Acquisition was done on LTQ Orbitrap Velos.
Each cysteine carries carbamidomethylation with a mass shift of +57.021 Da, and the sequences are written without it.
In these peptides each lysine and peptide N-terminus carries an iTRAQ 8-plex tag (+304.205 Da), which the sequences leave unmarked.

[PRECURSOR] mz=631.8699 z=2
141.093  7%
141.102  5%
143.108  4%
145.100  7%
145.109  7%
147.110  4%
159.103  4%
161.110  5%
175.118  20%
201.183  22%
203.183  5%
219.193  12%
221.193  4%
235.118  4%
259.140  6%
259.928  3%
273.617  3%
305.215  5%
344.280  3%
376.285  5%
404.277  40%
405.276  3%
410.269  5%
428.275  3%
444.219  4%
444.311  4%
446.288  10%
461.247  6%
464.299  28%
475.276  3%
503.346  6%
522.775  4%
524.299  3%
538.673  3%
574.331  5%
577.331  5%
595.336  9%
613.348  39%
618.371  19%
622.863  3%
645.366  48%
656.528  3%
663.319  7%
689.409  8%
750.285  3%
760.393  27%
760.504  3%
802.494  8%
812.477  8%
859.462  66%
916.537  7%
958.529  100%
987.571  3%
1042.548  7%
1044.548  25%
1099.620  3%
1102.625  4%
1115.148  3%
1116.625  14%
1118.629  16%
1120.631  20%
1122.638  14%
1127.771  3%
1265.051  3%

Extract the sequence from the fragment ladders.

Taking the precursor at m/z 631.8699 with its charge of 2+, we get a neutral mass of 1261.725 Da.

The y-ion series, read from the C-terminus, with a start of 19.018 (water plus a proton):
y1 175.118: +156.100 = R
y(n) 461.247: +286.129 = an open gap
y(n) 574.331: +113.084 = L/I
y(n) 645.366: +71.035 = A
y(n) 760.393: +115.027 = D
y(n) 859.462: +99.069 = V
Gap from the last y ion to MH+: 403.27 = V with the terminal +304.21

b series (read from the N-terminus; start 1.007, a proton):
b1 404.277: +403.270 = V with the terminal +304.21
b2 503.346: +99.069 = V
b3 618.371: +115.025 = D
b4 689.409: +71.038 = A
b5 802.494: +113.085 = L/I
b6 916.537: +114.043 = N
b7 987.571: +71.034 = A
From the last b ion to the whole peptide (MH+ - H2O): 257.15 = perhaps R + T (order unknown)

From b 987.571, y 175.118 and the neutral mass: 101.05 = T

Answer: the peptide is VVDALNATR, with calculated mass 1261.730 Da. Caveat: nothing in these steps tells L from I.

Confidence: very high
Fragment matches: 175.118 -> y1; 259.140 -> y2-NH3; 305.215 -> tag ion; 376.285 -> a1; 404.277 -> b1; 405.276 -> b1 13C; 444.219 -> y4-NH3; 461.247 -> y4; 503.346 -> b2; 574.331 -> y5; 618.371 -> b3; 622.863 -> precursor-H2O^2; 645.366 -> y6; 689.409 -> b4; 760.393 -> y7; 802.494 -> b5; 859.462 -> y8; 916.537 -> b6; 987.571 -> b7